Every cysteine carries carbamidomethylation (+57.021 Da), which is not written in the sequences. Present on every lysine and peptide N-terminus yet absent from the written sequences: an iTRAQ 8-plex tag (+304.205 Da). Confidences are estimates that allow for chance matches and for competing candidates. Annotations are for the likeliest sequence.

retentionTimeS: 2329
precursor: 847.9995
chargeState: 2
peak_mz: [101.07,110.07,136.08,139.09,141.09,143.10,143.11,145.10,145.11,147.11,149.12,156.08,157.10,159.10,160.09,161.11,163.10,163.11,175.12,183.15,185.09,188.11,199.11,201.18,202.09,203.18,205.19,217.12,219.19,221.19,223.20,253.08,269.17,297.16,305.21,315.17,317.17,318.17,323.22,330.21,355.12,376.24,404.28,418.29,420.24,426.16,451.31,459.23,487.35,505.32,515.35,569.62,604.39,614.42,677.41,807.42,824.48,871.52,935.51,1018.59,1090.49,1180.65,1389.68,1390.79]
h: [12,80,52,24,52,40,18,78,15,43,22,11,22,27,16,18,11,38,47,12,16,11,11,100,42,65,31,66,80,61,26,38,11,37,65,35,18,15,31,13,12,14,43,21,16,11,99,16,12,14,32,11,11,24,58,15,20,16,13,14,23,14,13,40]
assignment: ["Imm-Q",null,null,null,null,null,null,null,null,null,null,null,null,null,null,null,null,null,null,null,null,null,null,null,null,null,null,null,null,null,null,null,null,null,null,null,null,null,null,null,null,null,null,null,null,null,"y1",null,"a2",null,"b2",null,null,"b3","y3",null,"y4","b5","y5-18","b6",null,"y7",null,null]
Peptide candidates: {"PIVQEFPEK": "98%"}
Chemical formula: C65[13C]14H127N17[15N]2O21; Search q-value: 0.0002; Precursor neutral mass: 1693.984 Da; Order not fixed by the main ion series: P1-I2, Q4-E5, P7-E8

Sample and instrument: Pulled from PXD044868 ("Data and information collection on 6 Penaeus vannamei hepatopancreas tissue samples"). Source species: Penaeus vannamei. Sample conditions: material: hepatopancreas; treatment: white spot syndrome virus infection; time: 12 h post infection. Proteins were proteolysed with trypsin. Instrument of acquisition: Q Exactive HF.